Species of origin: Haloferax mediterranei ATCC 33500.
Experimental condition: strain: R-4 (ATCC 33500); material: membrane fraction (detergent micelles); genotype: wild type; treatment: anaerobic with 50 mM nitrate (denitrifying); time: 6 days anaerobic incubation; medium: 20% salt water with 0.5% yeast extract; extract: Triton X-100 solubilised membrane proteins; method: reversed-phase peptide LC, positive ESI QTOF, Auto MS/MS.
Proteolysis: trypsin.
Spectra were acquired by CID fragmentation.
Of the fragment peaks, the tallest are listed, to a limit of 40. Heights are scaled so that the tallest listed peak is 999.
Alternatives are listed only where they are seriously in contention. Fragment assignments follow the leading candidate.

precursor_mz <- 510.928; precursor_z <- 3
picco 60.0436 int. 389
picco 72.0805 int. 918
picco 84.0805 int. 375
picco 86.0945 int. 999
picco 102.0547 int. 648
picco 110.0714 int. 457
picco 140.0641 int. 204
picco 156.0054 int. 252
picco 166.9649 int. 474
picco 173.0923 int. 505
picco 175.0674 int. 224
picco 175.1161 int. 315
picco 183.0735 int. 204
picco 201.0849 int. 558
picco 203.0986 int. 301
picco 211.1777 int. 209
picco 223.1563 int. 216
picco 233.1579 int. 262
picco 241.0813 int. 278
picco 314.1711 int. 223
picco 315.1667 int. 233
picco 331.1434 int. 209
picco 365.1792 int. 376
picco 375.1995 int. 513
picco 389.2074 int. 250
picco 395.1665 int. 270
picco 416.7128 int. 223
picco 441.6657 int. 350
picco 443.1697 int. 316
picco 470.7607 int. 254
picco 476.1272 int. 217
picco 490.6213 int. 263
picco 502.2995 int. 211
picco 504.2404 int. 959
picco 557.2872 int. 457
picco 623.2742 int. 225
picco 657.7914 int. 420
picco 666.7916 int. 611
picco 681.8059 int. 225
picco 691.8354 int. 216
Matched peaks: y1 +R at 175.1161 | y3 +AE at 375.1995 | y4 +E at 504.2404 | b5 at 557.2872 | y6-NH3^2 at 365.1792 | internal-ELA at 314.1711 | Imm-V at 72.0805 | Imm-K-NH3 at 84.0805 | Imm-L/I at 86.0945 | Imm-E at 102.0547
Rank 1: KDELAVEELEAER, probability 0.90
Modified residues: none
Backbone bonds with an ion: 4 of 12
Protein: Membrane protease subunit, stomatin/prohibitin (hflC, I3R0Y1)
Protein positions: 226-238
Neutral mass: 1529.762 Da